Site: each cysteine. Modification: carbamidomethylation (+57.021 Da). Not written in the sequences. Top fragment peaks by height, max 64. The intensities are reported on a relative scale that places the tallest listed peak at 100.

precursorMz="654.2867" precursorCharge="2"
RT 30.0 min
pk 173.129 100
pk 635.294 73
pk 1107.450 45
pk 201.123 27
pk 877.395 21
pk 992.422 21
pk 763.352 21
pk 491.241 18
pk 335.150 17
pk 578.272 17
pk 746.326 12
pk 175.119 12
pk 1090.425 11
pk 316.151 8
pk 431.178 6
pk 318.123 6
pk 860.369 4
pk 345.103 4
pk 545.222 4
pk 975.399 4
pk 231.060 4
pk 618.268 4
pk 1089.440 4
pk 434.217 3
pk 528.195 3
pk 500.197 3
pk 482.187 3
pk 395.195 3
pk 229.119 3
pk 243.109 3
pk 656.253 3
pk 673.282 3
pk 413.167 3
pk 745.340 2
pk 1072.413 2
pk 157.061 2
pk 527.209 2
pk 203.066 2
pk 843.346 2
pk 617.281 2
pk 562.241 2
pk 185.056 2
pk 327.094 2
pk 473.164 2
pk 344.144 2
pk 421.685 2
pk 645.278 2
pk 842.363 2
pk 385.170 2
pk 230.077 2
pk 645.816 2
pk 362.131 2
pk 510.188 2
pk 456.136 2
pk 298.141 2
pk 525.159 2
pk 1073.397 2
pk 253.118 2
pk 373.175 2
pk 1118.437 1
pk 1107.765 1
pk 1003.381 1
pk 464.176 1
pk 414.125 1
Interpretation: SLDDNQGSGVCR [99%]
Formula: C49H82N18O22S
Theoretical neutral mass: 1306.5572 Da
Backbone bonds with an ion: 10 of 11
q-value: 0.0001
Measured neutral mass: 1306.559 Da
Fragment assignments: 175.119 y1; 335.150 y2; 434.217 y3; 491.241 y4; 578.272 y5; 635.294 y6; 763.352 y7; 877.395 y8; 992.422 y9; 1107.450 y10; 201.123 b2; 316.151 b3; 431.178 b4; 545.222 b5; 673.282 b6; 318.123 y2-NH3; 617.281 y6-H2O; 618.268 y6-NH3; 745.340 y7-H2O; 746.326 y7-NH3; 373.175 y7-H2O^2+; 860.369 y8-NH3; 975.399 y9-NH3; 1089.440 y10-H2O; 1090.425 y10-NH3; 298.141 b3-H2O; 413.167 b4-H2O; 527.209 b5-H2O; 528.195 b5-NH3; 656.253 b6-NH3; 173.129 a2; 645.278 parent-H2O^2+; 203.066 DD-CO internal; 229.119 LD internal; 230.077 DN internal; 231.060 DD internal; 243.109 NQ internal; 344.144 LDD internal; 345.103 DDN internal; 473.164 DDNQ internal

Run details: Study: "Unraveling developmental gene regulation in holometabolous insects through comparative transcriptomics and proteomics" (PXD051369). Source organism: Bombyx mori. Conditions of this sample: material: whole animal; time: egg, freshly laid (white); stage: egg. Proteins were digested with trypsin. Run on Orbitrap Exploris 480, fragmented with HCD.